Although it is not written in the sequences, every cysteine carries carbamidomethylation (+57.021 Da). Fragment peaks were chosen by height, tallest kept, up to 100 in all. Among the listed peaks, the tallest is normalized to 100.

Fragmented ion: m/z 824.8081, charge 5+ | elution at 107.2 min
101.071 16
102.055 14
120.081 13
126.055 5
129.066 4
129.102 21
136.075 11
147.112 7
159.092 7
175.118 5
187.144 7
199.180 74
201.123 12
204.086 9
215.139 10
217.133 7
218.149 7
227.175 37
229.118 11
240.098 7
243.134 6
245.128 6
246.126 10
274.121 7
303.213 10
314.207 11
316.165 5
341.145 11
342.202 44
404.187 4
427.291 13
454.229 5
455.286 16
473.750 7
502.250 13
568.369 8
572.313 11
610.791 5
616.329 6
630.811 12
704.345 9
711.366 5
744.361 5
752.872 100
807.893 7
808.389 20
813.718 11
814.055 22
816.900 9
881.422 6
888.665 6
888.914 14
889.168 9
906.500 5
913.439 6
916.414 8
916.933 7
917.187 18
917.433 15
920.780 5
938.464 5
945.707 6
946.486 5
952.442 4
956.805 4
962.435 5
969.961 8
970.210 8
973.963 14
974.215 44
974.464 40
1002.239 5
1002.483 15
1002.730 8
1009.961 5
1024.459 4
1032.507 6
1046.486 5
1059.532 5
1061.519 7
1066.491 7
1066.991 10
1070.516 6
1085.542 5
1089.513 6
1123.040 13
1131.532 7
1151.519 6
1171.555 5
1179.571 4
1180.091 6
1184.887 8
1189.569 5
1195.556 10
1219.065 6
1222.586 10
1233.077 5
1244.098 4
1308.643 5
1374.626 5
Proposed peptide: ILDILGETCKSEPVKEESSELEQPFAQDTSSVGPDRK at M+1
Confidence: fairly high
Modified residues: only the fixed ones
Calculated monoisotopic mass: 4118.0001 Da
Intensity explained: 54%
Neutral mass: 4119.004 Da (M+1 peak)
Stretches of unproven order: G6-E12, P13-E17, T29-V32, G33-D35
Annotated peaks: 147.11 (y1 +K), 303.21 (y2 +R), 572.31 (y5 +GPD), 946.49 (y9), 473.75 (y9++), 1061.52 (y10 +D), 1189.57 (y11 +Q), 630.81 (y12++ +A), 704.35 (y13++ +F), 752.87 (y14++ +P), 502.25 (y14+++), 816.90 (y15++ +Q), 881.42 (y16++ +E), 1002.48 (y18++ +EL), 1089.51 (y20++ +SS), 920.78 (y25+++), 227.18 (b2 +IL), 342.20 (b3 +D), 455.29 (b4 +I), 568.37 (b5 +L), 1123.04 (b20++), 1244.10 (b22++ +LE), 129.10 (y1-H2O), 744.36 (y14-NH3++), 807.89 (y15-H2O++), 808.39 (y15-NH3++), 199.18 (a2), 314.21 (a3), 427.29 (a4), 201.12 (int. LD-CO), 215.14 (int. EL-CO), 217.13 (int. PF-CO), 229.12 (int. LD), 243.13 (int. EL), 245.13 (int. PF), 316.17 (int. PFA), 101.07 (immonium Q), 102.06 (immonium E), 120.08 (immonium F)

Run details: The sample under study is from Homo sapiens. Digest: trypsin. Which fragmentation method? HCD.